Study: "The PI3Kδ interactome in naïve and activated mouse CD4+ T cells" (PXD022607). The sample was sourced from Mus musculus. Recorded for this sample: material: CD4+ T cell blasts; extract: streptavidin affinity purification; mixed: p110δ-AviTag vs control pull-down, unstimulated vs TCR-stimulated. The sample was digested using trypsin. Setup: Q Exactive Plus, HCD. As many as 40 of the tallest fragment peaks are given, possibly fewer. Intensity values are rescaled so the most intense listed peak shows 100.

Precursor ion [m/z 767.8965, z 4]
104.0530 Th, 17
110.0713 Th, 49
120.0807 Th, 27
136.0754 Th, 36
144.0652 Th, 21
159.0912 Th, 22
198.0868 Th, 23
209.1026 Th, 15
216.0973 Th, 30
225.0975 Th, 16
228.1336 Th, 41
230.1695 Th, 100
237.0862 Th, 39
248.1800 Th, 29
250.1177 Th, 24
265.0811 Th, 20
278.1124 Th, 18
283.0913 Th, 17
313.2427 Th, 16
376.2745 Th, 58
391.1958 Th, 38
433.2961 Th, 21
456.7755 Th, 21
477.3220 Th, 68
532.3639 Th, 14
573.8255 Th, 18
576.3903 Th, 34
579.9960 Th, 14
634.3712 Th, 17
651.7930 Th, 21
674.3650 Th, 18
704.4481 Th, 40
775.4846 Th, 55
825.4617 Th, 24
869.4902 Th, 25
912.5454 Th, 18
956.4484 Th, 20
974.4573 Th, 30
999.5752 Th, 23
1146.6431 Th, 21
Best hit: (+229.16)-EENK(+42.01)SDMNTVLNYIFSHAQVTK(+229.16)
P(correct): 40%
Other candidates: nothing close
Ion assignments:
104.0530 Th, 17 = imm. M
110.0713 Th, 49 = imm. H
120.0807 Th, 27 = imm. F
136.0754 Th, 36 = imm. Y
144.0652 Th, 21 = ?
159.0912 Th, 22 = ?
198.0868 Th, 23 = internal-NT-H2O
209.1026 Th, 15 = internal-HA
216.0973 Th, 30 = internal-NT
225.0975 Th, 16 = internal-SH
228.1336 Th, 41 = internal-LN
230.1695 Th, 100 = whole tag
237.0862 Th, 39 = ?
248.1800 Th, 29 = ?
250.1177 Th, 24 = internal-NY-CO
265.0811 Th, 20 = ?
278.1124 Th, 18 = internal-NY
283.0913 Th, 17 = ?
313.2427 Th, 16 = ?
376.2745 Th, 58 = y1
391.1958 Th, 38 = internal-LNY
433.2961 Th, 21 = ?
456.7755 Th, 21 = y6(2+)
477.3220 Th, 68 = y2
532.3639 Th, 14 = ?
573.8255 Th, 18 = y8(2+)
576.3903 Th, 34 = y3
579.9960 Th, 14 = ?
634.3712 Th, 17 = ?
651.7930 Th, 21 = b9-H2O(2+)
674.3650 Th, 18 = ?
704.4481 Th, 40 = y4
775.4846 Th, 55 = y5
825.4617 Th, 24 = y12(2+)
869.4902 Th, 25 = ?
912.5454 Th, 18 = y6
956.4484 Th, 20 = b6-H2O
974.4573 Th, 30 = b6
999.5752 Th, 23 = y7
1146.6431 Th, 21 = y8